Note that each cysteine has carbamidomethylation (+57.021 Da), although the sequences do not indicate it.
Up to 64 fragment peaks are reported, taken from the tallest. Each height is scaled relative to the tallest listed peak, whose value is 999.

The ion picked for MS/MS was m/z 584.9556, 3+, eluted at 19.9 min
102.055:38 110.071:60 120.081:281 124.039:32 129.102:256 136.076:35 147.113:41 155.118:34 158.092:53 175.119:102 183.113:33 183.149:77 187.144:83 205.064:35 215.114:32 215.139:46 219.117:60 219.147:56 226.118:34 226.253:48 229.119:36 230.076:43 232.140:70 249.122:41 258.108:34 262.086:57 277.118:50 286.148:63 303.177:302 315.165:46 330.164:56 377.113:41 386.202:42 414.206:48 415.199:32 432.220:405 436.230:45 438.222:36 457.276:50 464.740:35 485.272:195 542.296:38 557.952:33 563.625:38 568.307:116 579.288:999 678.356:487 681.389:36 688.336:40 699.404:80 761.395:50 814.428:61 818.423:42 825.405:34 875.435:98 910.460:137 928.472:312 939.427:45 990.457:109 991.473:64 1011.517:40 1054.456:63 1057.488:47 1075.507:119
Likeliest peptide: KADAVTLDGGM[Oxidation]VFEAGR
Probability correct: 0.99
Also possible: none
Calculated mass: 1751.8512 Da
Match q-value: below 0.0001
Precursor neutral mass: 1751.845 Da
Fragment ions: 102.055 -> immonium E, 120.081 -> immonium F, 158.092 -> y(1)-NH3, 175.119 -> y(1), 183.113 -> b(2)-NH3, 187.144 -> int. TL-CO, 205.064 -> int. GM[Oxidation], 215.114 -> y(2)-NH3, 215.139 -> int. TL, 229.119 -> int. LD, 230.076 -> int. DGG, 232.140 -> y(2), 249.122 -> int. FE-CO, 258.108 -> int. ADA, 262.086 -> int. GGM[Oxidation], 277.118 -> int. FE, 286.148 -> y(3)-NH3, 303.177 -> y(3), 315.165 -> b(3), 330.164 -> int. TLD, 377.113 -> int. DGGM[Oxidation], 386.202 -> b(4), 414.206 -> y(4)-H2O, 432.220 -> y(4), 436.230 -> b(9)(2+), 457.276 -> a(5), 464.740 -> b(10)(2+), 485.272 -> b(5), 563.625 -> precursor-CH4SO(3+), 568.307 -> b(6)-H2O, 579.288 -> y(5), 678.356 -> y(6), 681.389 -> b(7)-H2O, 699.404 -> b(7), 761.395 -> y(7)-CH4SO, 814.428 -> b(8), 875.435 -> y(9)-CH4SO, 910.460 -> b(10)-H2O, 928.472 -> b(10), 939.427 -> y(9), 990.457 -> y(10)-CH4SO, 1054.456 -> y(10), 1057.488 -> b(11)-H2O, 1075.507 -> b(11)

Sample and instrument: The protein sample was treated with trypsin for digestion. Run on Orbitrap Exploris 480.